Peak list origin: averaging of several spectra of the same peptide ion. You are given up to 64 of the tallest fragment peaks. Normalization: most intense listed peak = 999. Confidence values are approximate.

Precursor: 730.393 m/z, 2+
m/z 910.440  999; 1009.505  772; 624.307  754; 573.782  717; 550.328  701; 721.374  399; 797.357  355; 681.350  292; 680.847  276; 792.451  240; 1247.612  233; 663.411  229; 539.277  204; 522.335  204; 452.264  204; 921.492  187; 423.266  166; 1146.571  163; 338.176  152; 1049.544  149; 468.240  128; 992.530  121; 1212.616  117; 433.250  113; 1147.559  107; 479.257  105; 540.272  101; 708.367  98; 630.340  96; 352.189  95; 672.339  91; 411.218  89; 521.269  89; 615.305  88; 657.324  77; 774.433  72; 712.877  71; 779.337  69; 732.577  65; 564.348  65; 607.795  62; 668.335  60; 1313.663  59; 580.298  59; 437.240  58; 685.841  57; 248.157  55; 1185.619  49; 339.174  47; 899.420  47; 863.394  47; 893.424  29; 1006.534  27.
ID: VLTHVLEEAGYTK - 0.99
Theoretical neutral mass: 1458.7718 Da
Share of listed intensity explained: 88%
Cleavages seen: 12 of 12
Residues whose order the peaks leave open: none
Peak labels: {"y2": 248.157, "THV internal": 338.176, "THV internal iso1": 339.174, "LTH internal": 352.189, "y3": 411.218, "b4-18": 433.250, "y4": 468.240, "HVLE internal": 479.257, "y5-18": 521.269, "a5": 522.335, "y5": 539.277, "y5 iso1": 540.272, "b5": 550.328, "y10(2+)": 573.782, "y11-18(2+)": 615.305, "y11(2+)": 624.307, "b12(2+)": 657.324, "b6": 663.411, "y12-17(2+)": 672.339, "y12(2+)": 680.847, "y12(2+) iso1": 681.350, "prec-18(2+)": 721.374, "b7-18": 774.433, "y7-18": 779.337, "b7": 792.451, "y7": 797.357, "y8-17": 893.424, "y8": 910.440, "b8": 921.492, "b9": 992.530, "y9": 1009.505, "b10": 1049.544, "y10": 1146.571, "y10 iso1": 1147.559, "b11": 1212.616, "y11": 1247.612, "b12": 1313.663}

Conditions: The sample analysed here came from Zea mays. Dissociation method: CID.